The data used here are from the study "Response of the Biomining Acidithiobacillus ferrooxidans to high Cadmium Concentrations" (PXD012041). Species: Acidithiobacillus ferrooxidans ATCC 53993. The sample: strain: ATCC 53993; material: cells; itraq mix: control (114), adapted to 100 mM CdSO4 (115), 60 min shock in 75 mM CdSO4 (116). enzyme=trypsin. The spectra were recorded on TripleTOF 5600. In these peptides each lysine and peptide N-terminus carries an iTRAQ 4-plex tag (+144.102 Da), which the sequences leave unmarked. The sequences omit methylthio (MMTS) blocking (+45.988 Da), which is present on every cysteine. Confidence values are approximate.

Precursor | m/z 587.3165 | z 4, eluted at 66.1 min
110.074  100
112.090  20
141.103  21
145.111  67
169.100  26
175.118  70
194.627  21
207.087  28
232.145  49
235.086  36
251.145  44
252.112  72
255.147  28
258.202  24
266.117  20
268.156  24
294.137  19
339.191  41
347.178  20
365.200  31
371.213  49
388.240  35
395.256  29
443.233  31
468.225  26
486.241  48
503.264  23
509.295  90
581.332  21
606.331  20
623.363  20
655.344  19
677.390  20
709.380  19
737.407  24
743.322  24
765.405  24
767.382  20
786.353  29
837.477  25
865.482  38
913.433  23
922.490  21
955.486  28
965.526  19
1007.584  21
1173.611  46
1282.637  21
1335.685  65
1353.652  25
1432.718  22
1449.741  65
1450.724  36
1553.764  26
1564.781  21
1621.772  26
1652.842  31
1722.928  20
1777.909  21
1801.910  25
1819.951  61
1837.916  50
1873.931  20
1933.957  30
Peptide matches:
1. IHNPAVAQRLEGLGQDDGRR: 90%
Mods: only the fixed ones; Elemental formula: C95[13C]3H164N35[15N]O31; Precursor error: -2.8 ppm; Intensity explained: 39%; Backbone bonds with an ion: 6 of 19; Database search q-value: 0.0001; Species: Acidithiobacillus ferrooxidans; Neutral mass: 2345.237 Da; Stretches of unproven order: I1-H2, P4-A5, V6-D16, G18-R19
Peaks accounted for: [(110.074, "imm. H"), (509.295, "b3+"), (175.118, "y1+"), (1819.951, "y17-H2O+"), (371.213, "y3-NH3+"), (486.241, "y4-NH3+"), (339.191, "b5++"), (388.240, "y3+"), (1652.842, "y15-NH3+"), (1933.957, "y18-H2O+"), (786.353, "y7-NH3+"), (395.256, "b2+"), (955.486, "y9-H2O+"), (255.147, "b3++"), (1553.764, "y14-NH3+"), (503.264, "y4+"), (194.627, "y3++"), (922.490, "b16++"), (677.390, "b5+"), (1722.928, "y16-H2O+"), (623.363, "int(PAVAQR)")]